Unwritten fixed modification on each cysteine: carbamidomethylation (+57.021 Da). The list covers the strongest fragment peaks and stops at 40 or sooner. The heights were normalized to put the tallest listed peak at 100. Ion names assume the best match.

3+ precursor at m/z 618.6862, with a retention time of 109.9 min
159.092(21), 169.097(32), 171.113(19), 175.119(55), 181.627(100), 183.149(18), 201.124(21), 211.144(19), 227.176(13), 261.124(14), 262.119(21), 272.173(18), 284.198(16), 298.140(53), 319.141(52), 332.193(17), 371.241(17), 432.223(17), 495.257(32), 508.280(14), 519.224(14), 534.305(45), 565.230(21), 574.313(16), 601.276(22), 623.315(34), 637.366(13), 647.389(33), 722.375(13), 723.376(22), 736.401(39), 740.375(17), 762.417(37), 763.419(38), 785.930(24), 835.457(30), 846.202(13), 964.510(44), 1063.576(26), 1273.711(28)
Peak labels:
171.11	b(2)
284.20	b(3)
298.14	int PAE
332.19	y(3)
495.26	y(4)
508.28	int PAEPI
623.32	y(5)
637.37	y(11)²⁺
736.40	y(6)
785.93	y(14)²⁺
964.51	y(8)
1063.58	y(9)
1273.71	y(11)
Peptide matches:
  GLLPAEPIVDILQYGQK: near certain
Calculated monoisotopic mass: 1853.0299 Da
Order not shown by the fragments: G1-L2, P4-E6, P7-I8, D10-I11, G15-K17

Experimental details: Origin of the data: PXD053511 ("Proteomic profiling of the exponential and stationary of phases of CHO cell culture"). The analysed material came from Cricetulus griseus. The sample: strain: CHO-K1GS (non-antibody producing); material: cell pellet; medium: CD FortiCHO with 4 mM L-glutamine; treatment: cycloheximide before harvest; dose: 100 µg/ml for 5 min; time: 96 h (exponential phase). Peptides were produced with trypsin as the protease. Acquisition: HCD on Orbitrap Eclipse.